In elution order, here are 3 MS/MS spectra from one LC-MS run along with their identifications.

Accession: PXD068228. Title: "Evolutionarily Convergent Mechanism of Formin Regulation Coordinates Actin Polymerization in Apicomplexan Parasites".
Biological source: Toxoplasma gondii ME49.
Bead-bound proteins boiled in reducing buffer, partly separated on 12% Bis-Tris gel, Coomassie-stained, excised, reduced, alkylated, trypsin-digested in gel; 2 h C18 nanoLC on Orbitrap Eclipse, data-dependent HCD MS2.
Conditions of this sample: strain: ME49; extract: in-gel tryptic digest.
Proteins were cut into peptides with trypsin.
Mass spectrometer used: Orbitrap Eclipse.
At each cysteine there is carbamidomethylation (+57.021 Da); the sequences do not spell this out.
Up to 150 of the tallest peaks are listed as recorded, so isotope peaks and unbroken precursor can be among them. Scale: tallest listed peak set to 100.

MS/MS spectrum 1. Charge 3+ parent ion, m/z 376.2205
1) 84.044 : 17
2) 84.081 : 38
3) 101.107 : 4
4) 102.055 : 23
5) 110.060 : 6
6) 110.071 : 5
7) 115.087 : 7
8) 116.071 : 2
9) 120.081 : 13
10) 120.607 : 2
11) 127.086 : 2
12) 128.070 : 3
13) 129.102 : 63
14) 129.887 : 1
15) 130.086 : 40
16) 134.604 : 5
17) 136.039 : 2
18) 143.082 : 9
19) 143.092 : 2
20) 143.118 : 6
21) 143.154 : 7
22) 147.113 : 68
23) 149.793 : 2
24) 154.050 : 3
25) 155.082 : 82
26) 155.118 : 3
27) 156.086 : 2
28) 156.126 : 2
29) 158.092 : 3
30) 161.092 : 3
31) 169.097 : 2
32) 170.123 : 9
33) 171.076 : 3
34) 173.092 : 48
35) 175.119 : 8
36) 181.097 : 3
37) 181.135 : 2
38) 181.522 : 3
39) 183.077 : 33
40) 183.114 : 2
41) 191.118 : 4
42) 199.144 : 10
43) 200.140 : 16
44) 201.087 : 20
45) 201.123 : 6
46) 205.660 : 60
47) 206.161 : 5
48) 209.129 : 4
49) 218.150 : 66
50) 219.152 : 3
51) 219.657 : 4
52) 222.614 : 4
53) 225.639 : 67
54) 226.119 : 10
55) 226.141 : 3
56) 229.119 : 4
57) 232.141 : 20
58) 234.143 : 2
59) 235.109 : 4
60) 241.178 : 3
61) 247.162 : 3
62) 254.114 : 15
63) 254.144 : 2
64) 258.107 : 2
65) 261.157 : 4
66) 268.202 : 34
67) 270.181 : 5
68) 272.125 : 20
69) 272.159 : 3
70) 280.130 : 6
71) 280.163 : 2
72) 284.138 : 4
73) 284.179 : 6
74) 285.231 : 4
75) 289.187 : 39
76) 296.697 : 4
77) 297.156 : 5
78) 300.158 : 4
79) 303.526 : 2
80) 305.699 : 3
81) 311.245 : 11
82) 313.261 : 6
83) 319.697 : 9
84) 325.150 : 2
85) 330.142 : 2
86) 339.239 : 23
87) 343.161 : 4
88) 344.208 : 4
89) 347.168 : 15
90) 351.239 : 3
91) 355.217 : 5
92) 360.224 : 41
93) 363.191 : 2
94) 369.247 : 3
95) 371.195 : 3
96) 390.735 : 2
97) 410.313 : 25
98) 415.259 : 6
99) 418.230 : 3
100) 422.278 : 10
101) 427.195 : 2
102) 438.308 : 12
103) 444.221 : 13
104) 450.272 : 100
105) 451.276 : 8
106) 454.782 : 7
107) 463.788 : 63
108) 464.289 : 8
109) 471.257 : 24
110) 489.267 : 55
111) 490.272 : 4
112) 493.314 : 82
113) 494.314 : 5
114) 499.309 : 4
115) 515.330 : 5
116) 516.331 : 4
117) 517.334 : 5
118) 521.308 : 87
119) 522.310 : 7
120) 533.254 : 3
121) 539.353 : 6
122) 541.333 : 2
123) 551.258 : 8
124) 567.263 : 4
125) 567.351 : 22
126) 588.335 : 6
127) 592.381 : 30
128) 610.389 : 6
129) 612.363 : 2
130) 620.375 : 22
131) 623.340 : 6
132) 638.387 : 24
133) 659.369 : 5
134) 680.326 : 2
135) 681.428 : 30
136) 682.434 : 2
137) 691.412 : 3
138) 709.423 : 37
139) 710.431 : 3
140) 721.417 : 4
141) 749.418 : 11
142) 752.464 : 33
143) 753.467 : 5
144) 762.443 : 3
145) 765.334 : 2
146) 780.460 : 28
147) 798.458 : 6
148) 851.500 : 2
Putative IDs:
* EAPK(me3)AVEAAAK | highly likely
Peak labels: 84.044 -> imm. E-H2O; 84.081 -> imm. K-NH3; 101.107 -> imm. K; 102.055 -> a1; 115.087 -> internal AA-CO; 129.102 -> y1-H2O; 130.086 -> y1-NH3; 143.082 -> internal AA; 147.113 -> y1; 169.097 -> internal AP; 173.092 -> a2; 183.077 -> b2-H2O; 200.140 -> y2-H2O; 201.087 -> b2; 201.123 -> y2-NH3; 218.150 -> y2; 219.152 -> y2+i; 225.639 -> b4-H2O(2+); 226.141 -> b4-H2O(2+)+i; 229.119 -> internal VE; 254.114 -> internal EAA-H2O; 261.157 -> b5-H2O(2+); 268.202 -> internal PK(me3); 272.125 -> internal EAA; 272.159 -> y3-NH3; 280.130 -> b3-H2O; 289.187 -> y3; 300.158 -> internal AVE; 319.697 -> b6(2+); 339.239 -> internal APK(me3); 343.161 -> internal EAAA; 360.224 -> y4; 371.195 -> internal AVEA; 415.259 -> y8(2+); 438.308 -> internal PK(me3)AV; 450.272 -> b4-H2O; 451.276 -> b4-H2O+i; 454.782 -> y9-H2O(2+); 463.788 -> y9(2+); 464.289 -> y9(2+)+i; 471.257 -> y5-H2O; 489.267 -> y5; 490.272 -> y5+i; 499.309 -> y10(2+); 521.308 -> b5-H2O; 522.310 -> b5-H2O+i; 567.351 -> internal PK(me3)AVE; 588.335 -> y6; 610.389 -> a6; 620.375 -> b6-H2O; 638.387 -> b6; 659.369 -> y7; 749.418 -> b7-H2O

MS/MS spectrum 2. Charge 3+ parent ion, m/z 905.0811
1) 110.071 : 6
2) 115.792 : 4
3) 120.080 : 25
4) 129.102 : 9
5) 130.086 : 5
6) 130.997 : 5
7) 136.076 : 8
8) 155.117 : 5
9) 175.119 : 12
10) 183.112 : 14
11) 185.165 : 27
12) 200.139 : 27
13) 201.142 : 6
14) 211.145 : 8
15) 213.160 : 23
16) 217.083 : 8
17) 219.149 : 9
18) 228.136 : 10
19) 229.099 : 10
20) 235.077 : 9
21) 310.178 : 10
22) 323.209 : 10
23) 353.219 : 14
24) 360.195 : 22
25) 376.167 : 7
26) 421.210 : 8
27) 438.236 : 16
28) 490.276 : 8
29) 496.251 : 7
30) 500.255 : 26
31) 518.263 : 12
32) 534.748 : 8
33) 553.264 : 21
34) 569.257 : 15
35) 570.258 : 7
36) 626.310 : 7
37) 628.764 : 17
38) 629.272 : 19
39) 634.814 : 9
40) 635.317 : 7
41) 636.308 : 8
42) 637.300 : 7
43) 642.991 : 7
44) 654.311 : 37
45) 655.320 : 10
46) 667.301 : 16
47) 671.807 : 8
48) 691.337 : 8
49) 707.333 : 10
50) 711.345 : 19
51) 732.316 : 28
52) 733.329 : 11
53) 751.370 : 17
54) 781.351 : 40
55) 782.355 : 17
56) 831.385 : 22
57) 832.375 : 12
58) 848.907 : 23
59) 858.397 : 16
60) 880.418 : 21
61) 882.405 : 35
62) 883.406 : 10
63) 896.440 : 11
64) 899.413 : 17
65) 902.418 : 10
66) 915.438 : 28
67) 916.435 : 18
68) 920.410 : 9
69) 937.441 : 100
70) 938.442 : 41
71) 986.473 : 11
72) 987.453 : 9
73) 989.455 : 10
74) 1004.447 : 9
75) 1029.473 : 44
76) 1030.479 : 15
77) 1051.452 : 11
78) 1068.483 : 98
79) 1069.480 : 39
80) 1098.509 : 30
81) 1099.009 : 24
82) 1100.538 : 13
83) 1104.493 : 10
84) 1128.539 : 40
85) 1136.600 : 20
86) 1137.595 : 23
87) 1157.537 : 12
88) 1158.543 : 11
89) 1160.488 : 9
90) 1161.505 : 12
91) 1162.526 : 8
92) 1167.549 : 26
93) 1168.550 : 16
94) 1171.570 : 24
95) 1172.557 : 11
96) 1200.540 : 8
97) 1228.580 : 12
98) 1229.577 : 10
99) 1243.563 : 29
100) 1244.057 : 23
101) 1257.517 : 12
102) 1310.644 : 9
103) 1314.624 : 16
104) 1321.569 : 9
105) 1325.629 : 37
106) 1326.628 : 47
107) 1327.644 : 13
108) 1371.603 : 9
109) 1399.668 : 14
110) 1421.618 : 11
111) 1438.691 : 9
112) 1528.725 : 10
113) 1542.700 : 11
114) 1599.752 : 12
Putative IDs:
* QVSEETGSGFHDLPAGNAGFGSAFSSR as its M+1 isotope | highly likely
Peak labels: 110.071 -> imm. H; 120.080 -> imm. F; 175.119 -> y1; 200.139 -> a2; 201.142 -> a2+i; 228.136 -> b2; 496.251 -> y4; 628.764 -> b12-H2O(2+); 636.308 -> y6-H2O; 637.300 -> y6-NH3; 654.311 -> y6; 655.320 -> y6+i; 711.345 -> y7; 858.397 -> y8; 899.413 -> b18(2+); 915.438 -> y9; 916.435 -> y9+i; 986.473 -> y10; 1004.447 -> b10-H2O; 1100.538 -> y11; 1157.537 -> y12; 1158.543 -> y12+i; 1228.580 -> y13; 1229.577 -> y13+i; 1257.517 -> b12-NH3; 1325.629 -> y14; 1326.628 -> y14+i; 1438.691 -> y15

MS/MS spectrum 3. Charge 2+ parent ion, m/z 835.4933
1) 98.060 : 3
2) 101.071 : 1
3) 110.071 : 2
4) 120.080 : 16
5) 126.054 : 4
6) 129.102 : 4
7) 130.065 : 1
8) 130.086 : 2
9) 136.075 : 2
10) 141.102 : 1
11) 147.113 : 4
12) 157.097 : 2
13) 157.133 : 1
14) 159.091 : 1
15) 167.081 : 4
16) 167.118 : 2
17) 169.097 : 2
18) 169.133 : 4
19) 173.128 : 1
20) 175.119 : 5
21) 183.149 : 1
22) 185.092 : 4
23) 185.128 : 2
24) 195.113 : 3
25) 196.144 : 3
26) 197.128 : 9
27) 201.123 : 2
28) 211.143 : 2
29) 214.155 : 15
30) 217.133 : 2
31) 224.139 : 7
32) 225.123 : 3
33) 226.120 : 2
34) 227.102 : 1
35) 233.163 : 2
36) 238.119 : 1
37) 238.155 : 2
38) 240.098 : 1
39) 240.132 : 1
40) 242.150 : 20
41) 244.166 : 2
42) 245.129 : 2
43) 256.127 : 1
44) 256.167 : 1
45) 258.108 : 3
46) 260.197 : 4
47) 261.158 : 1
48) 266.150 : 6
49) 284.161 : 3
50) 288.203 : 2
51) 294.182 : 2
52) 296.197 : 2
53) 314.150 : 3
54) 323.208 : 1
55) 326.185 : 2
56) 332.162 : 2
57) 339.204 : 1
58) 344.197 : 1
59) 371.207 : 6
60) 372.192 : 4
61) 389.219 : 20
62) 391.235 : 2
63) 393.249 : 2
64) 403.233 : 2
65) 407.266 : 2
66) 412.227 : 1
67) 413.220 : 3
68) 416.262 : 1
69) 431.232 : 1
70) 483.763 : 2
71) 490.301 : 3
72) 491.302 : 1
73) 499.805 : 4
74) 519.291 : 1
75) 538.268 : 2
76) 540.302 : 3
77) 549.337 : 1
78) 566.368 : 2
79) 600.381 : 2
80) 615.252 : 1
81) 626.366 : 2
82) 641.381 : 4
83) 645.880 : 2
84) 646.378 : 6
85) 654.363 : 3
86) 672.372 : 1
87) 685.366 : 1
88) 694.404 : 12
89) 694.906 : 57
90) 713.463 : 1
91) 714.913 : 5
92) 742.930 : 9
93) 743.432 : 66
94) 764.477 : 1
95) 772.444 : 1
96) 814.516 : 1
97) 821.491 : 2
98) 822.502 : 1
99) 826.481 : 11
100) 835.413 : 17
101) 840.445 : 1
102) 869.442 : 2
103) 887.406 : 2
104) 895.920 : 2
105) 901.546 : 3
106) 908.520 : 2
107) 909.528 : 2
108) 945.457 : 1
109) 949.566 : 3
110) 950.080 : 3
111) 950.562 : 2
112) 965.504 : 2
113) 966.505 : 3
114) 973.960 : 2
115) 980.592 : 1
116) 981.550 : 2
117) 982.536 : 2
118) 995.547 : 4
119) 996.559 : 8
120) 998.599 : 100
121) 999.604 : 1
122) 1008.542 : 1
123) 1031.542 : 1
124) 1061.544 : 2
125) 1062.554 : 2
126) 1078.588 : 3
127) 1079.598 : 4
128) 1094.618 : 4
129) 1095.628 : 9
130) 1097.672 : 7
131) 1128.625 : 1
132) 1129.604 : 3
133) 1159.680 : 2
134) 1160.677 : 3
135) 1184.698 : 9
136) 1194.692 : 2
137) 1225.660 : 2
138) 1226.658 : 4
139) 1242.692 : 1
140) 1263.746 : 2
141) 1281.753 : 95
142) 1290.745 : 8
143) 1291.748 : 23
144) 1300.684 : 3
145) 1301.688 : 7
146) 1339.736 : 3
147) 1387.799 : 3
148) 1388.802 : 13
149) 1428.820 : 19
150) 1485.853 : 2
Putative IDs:
* QLFPSVPSTLALGALR | highly likely
Peak labels: 101.071 -> a1; 120.080 -> imm. F; 157.097 -> internal PS-CO; 157.133 -> internal LA-CO; 167.081 -> internal PS-H2O; 169.133 -> internal VP-CO; 175.119 -> y1; 185.092 -> internal PS; 185.128 -> internal LA; 197.128 -> internal VP; 214.155 -> a2; 217.133 -> internal FP-CO; 224.139 -> b2-H2O; 225.123 -> b2-NH3; 233.163 -> internal LF-CO; 242.150 -> b2; 245.129 -> internal FP; 261.158 -> internal LF; 266.150 -> internal PSV-H2O; 284.161 -> internal PSV; 288.203 -> y2; 314.150 -> internal FPS-H2O; 332.162 -> internal FPS; 371.207 -> b3-H2O; 372.192 -> b3-NH3; 389.219 -> b3; 416.262 -> y4; 431.232 -> internal FPSV; 499.805 -> y10(2+); 549.337 -> y11(2+); 600.381 -> y6; 641.381 -> y13(2+); 654.363 -> b6-H2O; 672.372 -> b6; 713.463 -> y7; 714.913 -> y14(2+); 814.516 -> y8; 826.481 -> precursor-H2O(2+); 901.546 -> y9; 980.592 -> y10-H2O; 998.599 -> y10; 999.604 -> y10+i; 1097.672 -> y11; 1184.698 -> y12; 1263.746 -> y13-H2O; 1281.753 -> y13; 1428.820 -> y14